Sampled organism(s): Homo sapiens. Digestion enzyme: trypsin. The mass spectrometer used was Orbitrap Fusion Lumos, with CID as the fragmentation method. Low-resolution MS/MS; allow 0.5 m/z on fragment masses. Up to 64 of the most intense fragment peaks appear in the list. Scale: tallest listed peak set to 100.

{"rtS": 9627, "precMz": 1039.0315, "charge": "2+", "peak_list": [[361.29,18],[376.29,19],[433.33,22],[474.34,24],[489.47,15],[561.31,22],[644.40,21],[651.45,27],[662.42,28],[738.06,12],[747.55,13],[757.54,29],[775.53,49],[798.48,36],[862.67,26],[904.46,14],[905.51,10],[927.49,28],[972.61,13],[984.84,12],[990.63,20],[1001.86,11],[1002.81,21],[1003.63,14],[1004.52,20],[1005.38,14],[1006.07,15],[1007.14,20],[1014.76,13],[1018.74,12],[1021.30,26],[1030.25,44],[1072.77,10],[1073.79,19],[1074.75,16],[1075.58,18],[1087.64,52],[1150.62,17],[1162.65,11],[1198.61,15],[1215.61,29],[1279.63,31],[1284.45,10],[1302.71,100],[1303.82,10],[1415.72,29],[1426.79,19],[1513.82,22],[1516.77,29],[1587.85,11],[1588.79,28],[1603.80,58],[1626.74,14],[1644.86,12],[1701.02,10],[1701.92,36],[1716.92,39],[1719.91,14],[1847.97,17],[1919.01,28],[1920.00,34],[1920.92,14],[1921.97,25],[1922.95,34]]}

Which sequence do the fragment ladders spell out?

Precursor m/z = 1039.0315, charge = 2+, neutral mass = 2076.048 Da.

y-ion ladder, read starting at the C-terminus, from H2O plus a proton (19.018):
y1 376.29: +357.27 = K(+229.16)
y2 433.33: +57.04 = G
y4 651.45: +218.12 = perhaps A + F, or A + M(+15.99), or M + S (order unknown)
y5 798.48: +147.03 = F
y6 927.49: +129.01 = E
y7 1087.64: +160.15 = C(+57.02)
y8 1215.61: +127.97 = Q
y9 1302.71: +87.10 = S
y10 1415.72: +113.01 = L/I
y11 1516.77: +101.05 = T
y12 1603.80: +87.03 = S
y13 1716.92: +113.12 = L/I
Subtracting the last y ion from MH+: 360.14 = M with the terminal +229.16

b series, reading in from the N-terminus, initial value a proton (1.007):
b1 361.29: +360.28 = M with the terminal +229.16
b2 474.34: +113.05 = L/I
b3 561.31: +86.97 = S
b4 662.42: +101.11 = T
b5 775.53: +113.11 = L/I
b6 862.67: +87.14 = S
b7 990.63: +127.96 = Q
b8 1150.62: +159.99 = C(+57.02)
b9 1279.63: +129.01 = E
b10 1426.79: +147.16 = F
b11 1513.82: +87.03 = S
b12 1644.86: +131.04 = M
b13 1701.92: +57.06 = G
Step from the last b ion to MH+ less water: 357.13 = K(+229.16)

Spectrum assigned to (+229.16)-MLSTLSQC(+57.02)EFSMGK(+229.16) (calc. 2076.046 Da). The ladders do not distinguish L from I.

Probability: 0.99
Ions assigned: 361.29 [b(1)], 376.29 [y(1)], 433.33 [y(2)], 474.34 [b(2)], 561.31 [b(3)], 644.40 [b(4)-H2O], 651.45 [y(4)], 662.42 [b(4)], 747.55 [a(5)], 757.54 [b(5)-H2O], 775.53 [b(5)], 798.48 [y(5)], 862.67 [b(6)], 927.49 [y(6)], 972.61 [b(7)-H2O], 990.63 [b(7)], 1030.25 [p-H2O^2+], 1087.64 [y(7)], 1150.62 [b(8)], 1198.61 [y(8)-NH3], 1215.61 [y(8)], 1279.63 [b(9)], 1302.71 [y(9)], 1303.82 [y(9) 13C], 1415.72 [y(10)], 1426.79 [b(10)], 1513.82 [b(11)], 1516.77 [y(11)], 1603.80 [y(12)], 1626.74 [b(12)-H2O], 1644.86 [b(12)], 1701.92 [b(13)], 1716.92 [y(13)]